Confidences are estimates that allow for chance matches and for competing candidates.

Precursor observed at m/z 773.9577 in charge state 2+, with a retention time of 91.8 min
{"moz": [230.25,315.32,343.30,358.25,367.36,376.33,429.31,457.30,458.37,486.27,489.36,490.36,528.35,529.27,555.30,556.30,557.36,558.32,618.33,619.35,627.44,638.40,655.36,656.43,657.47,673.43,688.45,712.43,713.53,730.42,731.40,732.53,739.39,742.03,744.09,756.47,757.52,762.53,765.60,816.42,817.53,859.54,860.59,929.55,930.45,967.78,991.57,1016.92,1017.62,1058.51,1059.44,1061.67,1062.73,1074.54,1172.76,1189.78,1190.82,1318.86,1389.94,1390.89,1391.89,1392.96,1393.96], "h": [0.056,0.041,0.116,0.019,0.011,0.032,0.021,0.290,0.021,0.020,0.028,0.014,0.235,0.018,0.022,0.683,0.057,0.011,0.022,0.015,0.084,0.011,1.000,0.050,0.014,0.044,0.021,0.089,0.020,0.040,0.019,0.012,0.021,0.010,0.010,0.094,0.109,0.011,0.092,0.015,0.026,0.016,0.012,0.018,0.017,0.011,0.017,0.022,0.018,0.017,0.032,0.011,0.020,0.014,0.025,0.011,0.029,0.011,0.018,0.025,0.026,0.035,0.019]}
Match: [TMT6plex]-QQAMQLELK[TMT6plex] (confidence 0.90)
Calculated monoisotopic mass: 1545.8954 Da | Precursor mass error: +3.5 ppm | Share of listed intensity explained: 3% | Bonds covered: 4 of 8 | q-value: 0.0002 | Source protein: Lupus brain antigen (PAPYR_366, A0ABQ8UXD1) | Position in protein: 2604-2612 | Organism: Paratrimastix pyriformis | Observed mass: 1545.901 Da | Order not shown by the fragments: Q1-M4, Q5-L6
Identified fragments: y1 376.33, y2 489.36, y8-NH3 1172.76, y3 618.33, b4 688.45

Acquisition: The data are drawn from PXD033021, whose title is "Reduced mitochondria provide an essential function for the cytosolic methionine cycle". The sample derives from Paratrimastix pyriformis. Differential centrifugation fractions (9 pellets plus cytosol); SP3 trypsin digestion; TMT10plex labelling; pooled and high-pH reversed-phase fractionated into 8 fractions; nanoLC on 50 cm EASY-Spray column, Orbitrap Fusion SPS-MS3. Sample conditions: material: cells; tmt channels: differential centrifugation subcellular fractions (LOPIT). Protease used: trypsin. Spectra were acquired by CID fragmentation; the instrument was Orbitrap Fusion. Fragments were measured at unit resolution, so match them within 0.5 m/z.